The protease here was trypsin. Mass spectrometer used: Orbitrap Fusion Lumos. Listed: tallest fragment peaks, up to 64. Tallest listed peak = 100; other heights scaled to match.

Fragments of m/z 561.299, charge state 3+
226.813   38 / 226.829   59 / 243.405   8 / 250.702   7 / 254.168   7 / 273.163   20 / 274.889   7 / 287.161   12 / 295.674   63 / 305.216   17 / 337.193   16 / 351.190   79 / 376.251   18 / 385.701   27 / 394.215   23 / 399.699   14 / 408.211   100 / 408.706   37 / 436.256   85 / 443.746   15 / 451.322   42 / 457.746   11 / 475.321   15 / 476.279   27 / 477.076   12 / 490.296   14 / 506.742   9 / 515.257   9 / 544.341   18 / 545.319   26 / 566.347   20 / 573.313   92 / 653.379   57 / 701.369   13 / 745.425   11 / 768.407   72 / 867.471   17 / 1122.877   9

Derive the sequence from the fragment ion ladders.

A neutral mass of 1680.875 Da follows from the precursor at m/z 561.299 with charge 3+.

y ladder (C-terminus first), start = water + proton (19.018):
y1 451.322: +432.304 = K(+304.21)
y2 566.347: +115.025 = D
y3 653.379: +87.032 = S
y4 768.407: +115.028 = perhaps D
y5 867.471: +99.064 = V
From the final y ion to the whole peptide (MH+): 814.41 = residues left unassigned

b ions, from the N-terminus, starting at a proton (1.007):
b1 436.256: +435.249 = M with the terminal +304.21
b2 573.313: +137.057 = H
b3 701.369: +128.056 = Q

b 701.369 plus y 867.471 differs from the neutral mass plus two protons by 114.05 = N

Putting the steps together: [+304.2071]-MHQNV[115.028 Da]SDK[+304.2071]. This is not a full sequence.

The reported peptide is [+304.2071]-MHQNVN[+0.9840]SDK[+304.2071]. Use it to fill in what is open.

115.028 = N[+0.9840] (calculated 115.027)
Its calculated mass is 1680.875 Da, and the precursor gives 1680.875.

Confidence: 0.99
What each peak is:
b2^2	287.161
intact tag	305.216
b3^2	351.190
b4-NH3^2	399.699
b4^2	408.211
b1	436.256
y1	451.322
b5^2	457.746
b6-NH3^2	506.742
b6^2	515.257
a2	545.319
y2	566.347
b2	573.313
y3	653.379
b3	701.369
y4	768.407
y5	867.471